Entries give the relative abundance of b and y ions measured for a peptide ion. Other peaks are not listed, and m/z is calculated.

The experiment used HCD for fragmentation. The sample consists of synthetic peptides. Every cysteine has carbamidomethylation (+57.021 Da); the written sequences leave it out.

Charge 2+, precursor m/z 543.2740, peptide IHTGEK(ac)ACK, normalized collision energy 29
147.113 ... 100 = y1; 251.150 ... 63 = b2; 339.168 ... 5 = y5++
486.732 ... 58 = y8++; 734.350 ... 22 = y6; 835.398 ... 72 = y7
939.435 ... 50 = b8

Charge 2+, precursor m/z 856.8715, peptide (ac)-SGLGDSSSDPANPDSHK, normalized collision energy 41
147.113 ... 6 = y1; 187.071 ... 5 = b2; 284.172 ... 33 = y2
300.155 ... 39 = b3; 357.177 ... 15 = b4; 371.204 ... 53 = y3
433.212 ... 3 = y8++; 472.204 ... 4 = b5; 486.231 ... 11 = y4
559.236 ... 4 = b6; 583.283 ... 100 = y5; 697.326 ... 17 = y6
768.363 ... 7 = y7; 865.416 ... 50 = y8; 980.443 ... 3 = y9
1067.475 ... 3 = y10; 1154.507 ... 2 = y11; 1241.539 ... 2 = y12

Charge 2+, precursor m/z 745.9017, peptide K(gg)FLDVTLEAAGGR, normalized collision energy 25
175.119 ... 2 = y1; 232.140 ... 2 = y2; 289.162 ... 14 = y3
360.199 ... 12 = y4; 390.214 ... 39 = b2; 431.236 ... 19 = y5
503.298 ... 47 = b3; 560.279 ... 19 = y6; 618.325 ... 18 = b4
673.363 ... 19 = y7; 717.393 ... 54 = b5; 774.410 ... 67 = y8
818.441 ... 10 = b6; 873.479 ... 35 = y9; 931.525 ... 10 = b7
988.506 ... 77 = y10; 1060.567 ... 8 = b8; 1101.590 ... 100 = y11
1131.604 ... 6 = b9; 1202.642 ... 8 = b10; 1248.658 ... 19 = y12
1259.663 ... 2 = b11; 1316.684 ... 1 = b12

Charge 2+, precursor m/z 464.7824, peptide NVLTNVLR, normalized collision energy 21
175.119 ... 2 = y1; 214.119 ... 38 = b2; 288.203 ... 2 = y2
327.203 ... 10 = b3; 358.227 ... 3 = y6++; 387.271 ... 1 = y3
407.761 ... 2 = y7++; 428.250 ... 2 = b4; 501.314 ... 7 = y4
602.362 ... 34 = y5; 715.446 ... 100 = y6

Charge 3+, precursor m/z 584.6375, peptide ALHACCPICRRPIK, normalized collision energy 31
147.113 ... 2 = y1; 185.128 ... 5 = b2; 322.187 ... 27 = b3
393.224 ... 5 = b4; 520.313 ... 2 = y8++; 600.329 ... 5 = y9++
680.344 ... 35 = y10++; 715.862 ... 100 = y11++; 784.392 ... 52 = y12++